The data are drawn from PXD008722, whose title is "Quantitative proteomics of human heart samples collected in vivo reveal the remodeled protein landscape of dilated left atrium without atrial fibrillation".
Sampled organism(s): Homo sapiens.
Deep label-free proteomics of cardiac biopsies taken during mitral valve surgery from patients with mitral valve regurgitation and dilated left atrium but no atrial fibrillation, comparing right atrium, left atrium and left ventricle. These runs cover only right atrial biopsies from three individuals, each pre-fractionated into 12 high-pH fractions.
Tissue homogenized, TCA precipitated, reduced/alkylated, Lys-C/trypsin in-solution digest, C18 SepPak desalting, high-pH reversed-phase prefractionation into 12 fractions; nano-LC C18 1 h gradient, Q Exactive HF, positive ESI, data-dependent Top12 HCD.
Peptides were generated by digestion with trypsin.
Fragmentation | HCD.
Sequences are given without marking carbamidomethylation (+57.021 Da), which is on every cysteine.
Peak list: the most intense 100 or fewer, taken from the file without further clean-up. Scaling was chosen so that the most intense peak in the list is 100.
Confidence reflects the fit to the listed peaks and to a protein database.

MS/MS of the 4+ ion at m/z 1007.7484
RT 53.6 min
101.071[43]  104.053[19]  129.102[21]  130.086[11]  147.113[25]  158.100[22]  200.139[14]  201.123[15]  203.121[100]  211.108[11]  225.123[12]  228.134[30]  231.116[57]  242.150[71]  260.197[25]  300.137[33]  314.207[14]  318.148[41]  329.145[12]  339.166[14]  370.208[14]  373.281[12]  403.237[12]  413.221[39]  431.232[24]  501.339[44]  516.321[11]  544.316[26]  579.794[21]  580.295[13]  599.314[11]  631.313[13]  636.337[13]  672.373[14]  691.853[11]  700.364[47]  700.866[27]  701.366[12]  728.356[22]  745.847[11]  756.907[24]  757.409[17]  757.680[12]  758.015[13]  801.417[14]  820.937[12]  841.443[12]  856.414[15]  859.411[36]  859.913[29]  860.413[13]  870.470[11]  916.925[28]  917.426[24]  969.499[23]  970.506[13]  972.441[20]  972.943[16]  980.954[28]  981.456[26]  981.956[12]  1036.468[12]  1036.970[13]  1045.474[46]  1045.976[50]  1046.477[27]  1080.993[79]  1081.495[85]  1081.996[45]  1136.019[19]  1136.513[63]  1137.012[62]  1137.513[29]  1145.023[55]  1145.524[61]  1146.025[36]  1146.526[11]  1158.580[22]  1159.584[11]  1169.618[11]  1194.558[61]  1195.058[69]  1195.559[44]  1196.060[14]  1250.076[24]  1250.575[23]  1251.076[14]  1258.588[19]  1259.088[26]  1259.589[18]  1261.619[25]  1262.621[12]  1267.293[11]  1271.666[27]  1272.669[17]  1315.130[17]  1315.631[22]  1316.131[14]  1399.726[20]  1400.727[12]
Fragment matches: [(147.113, "y1 +K"), (260.197, "y2 +I"), (373.281, "y3 +L"), (501.339, "y4 +Q"), (1261.619, "y10"), (631.313, "y10^2+"), (745.847, "y12^2+ +ND"), (859.411, "y14^2+ +NL"), (916.925, "y15^2+ +D"), (980.954, "y16^2+ +Q"), (1045.474, "y17^2+ +E"), (1080.993, "y18^2+ +A"), (1145.023, "y19^2+ +Q"), (1194.558, "y20^2+ +V"), (1258.588, "y21^2+ +Q"), (1315.130, "y22^2+ +L"), (231.116, "b2 +MV"), (318.148, "b3 +S"), (431.232, "b4 +L"), (544.316, "b5 +L"), (672.373, "b6 +Q"), (801.417, "b7 +E"), (1158.580, "b10 +KND"), (579.794, "b10^2+"), (1271.666, "b11 +L"), (636.337, "b11^2+"), (1399.726, "b12 +Q"), (700.364, "b12^2+"), (756.907, "b13^2+ +L"), (820.937, "b14^2+ +Q"), (870.470, "b15^2+ +V"), (129.102, "y1-H2O"), (130.086, "y1-NH3"), (972.441, "y16-NH3^2+"), (1036.468, "y17-H2O^2+"), (1136.019, "y19-H2O^2+"), (1136.513, "y19-NH3^2+"), (1250.076, "y21-NH3^2+"), (300.137, "b3-H2O"), (413.221, "b4-H2O"), (691.853, "b12-NH3^2+"), (203.121, "a2"), (403.237, "a4"), (516.321, "a5"), (200.139, "internal QV-CO"), (201.123, "internal SL"), (228.134, "internal QV"), (242.150, "internal LQ"), (314.207, "internal SLL"), (329.145, "internal QAE"), (370.208, "internal QLQ"), (101.071, "Imm-Q"), (104.053, "Imm-M"), (580.295, "b10^2+ iso1"), (700.866, "b12^2+ iso1"), (701.366, "b12^2+ iso2"), (757.409, "b13^2+ iso1"), (859.913, "y14^2+ iso1"), (860.413, "y14^2+ iso2"), (917.426, "y15^2+ iso1"), (972.943, "y16-NH3^2+ iso1"), (981.456, "y16^2+ iso1"), (981.956, "y16^2+ iso2"), (1036.970, "y17-H2O^2+ iso1"), (1045.976, "y17^2+ iso1"), (1046.477, "y17^2+ iso2"), (1081.495, "y18^2+ iso1"), (1081.996, "y18^2+ iso2"), (1137.012, "y19-NH3^2+ iso1"), (1137.513, "y19-NH3^2+ iso2"), (1145.524, "y19^2+ iso1"), (1146.025, "y19^2+ iso2"), (1146.526, "y19^2+ iso3"), (1159.584, "b10 iso1"), (1195.058, "y20^2+ iso1"), (1195.559, "y20^2+ iso2"), (1196.060, "y20^2+ iso3"), (1250.575, "y21-NH3^2+ iso1"), (1251.076, "y21-NH3^2+ iso2"), (1259.088, "y21^2+ iso1"), (1259.589, "y21^2+ iso2"), (1262.621, "y10 iso1"), (1272.669, "b11 iso1"), (1315.631, "y22^2+ iso1"), (1316.131, "y22^2+ iso2"), (1400.727, "b12 iso1")]
Rank 1: MVSLLQEKNDLQLQVQAEQDNLNDAEERCDQLIK
Certainty: very strong
Modified residues: only the fixed ones
Elemental formula: C167H279N49O62S2
Precursor error: +0.5 ppm
Share of listed intensity explained: 92%
Bonds covered: 23 of 33
From protein: Myosin-6 (MYH6, P13533)
Position in protein: 879-912
Precursor neutral mass: 4026.964 Da